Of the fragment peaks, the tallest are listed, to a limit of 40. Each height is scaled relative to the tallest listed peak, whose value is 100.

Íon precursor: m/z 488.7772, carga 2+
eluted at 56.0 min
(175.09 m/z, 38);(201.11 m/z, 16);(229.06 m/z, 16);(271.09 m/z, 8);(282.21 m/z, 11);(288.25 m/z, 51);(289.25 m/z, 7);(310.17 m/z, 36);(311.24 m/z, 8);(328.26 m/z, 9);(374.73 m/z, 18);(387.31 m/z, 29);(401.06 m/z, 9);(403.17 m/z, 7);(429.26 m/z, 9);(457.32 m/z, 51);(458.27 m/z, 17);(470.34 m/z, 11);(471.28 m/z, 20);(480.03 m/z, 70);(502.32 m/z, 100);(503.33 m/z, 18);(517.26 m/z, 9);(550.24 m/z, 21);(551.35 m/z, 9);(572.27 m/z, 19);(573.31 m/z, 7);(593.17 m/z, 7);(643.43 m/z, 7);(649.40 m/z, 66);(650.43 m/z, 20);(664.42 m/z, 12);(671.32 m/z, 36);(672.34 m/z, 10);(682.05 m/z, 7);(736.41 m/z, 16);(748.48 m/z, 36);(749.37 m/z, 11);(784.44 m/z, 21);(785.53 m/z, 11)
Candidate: EVVFDVLR
Match confidence: confident, 99%
Alternative assignments: n/a
Modifications: none | Elemental formula: C45H73N11O13 | Mass error: +0.9 ppm | Species: Cutibacterium granulosum | Measured neutral mass: 975.540 Da | Residues the ladder does not order: E1-V2
Fragment ions: 175.09 -> y1, 201.11 -> a2, 229.06 -> b2, 271.09 -> y2-NH3, 288.25 -> y2, 310.17 -> b3-H2O, 328.26 -> b3, 374.73 -> y6 2+, 387.31 -> y3, 457.32 -> b4-H2O, 458.27 -> b4-H2O isotope, 480.03 -> p-H2O 2+, 502.32 -> y4, 503.33 -> y4 isotope, 572.27 -> b5-H2O, 649.40 -> y5, 650.43 -> y5 isotope, 671.32 -> b6-H2O, 672.34 -> b6-H2O isotope, 748.48 -> y6, 749.37 -> y6 isotope, 784.44 -> b7-H2O, 785.53 -> b7-H2O isotope

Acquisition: The material is from Cutibacterium granulosum DSM 20700. The sample was digested using trypsin. Mass spectrometer Orbitrap Fusion Lumos, fragmentation CID. Fragment masses are of low resolution, good to about 0.5 m/z.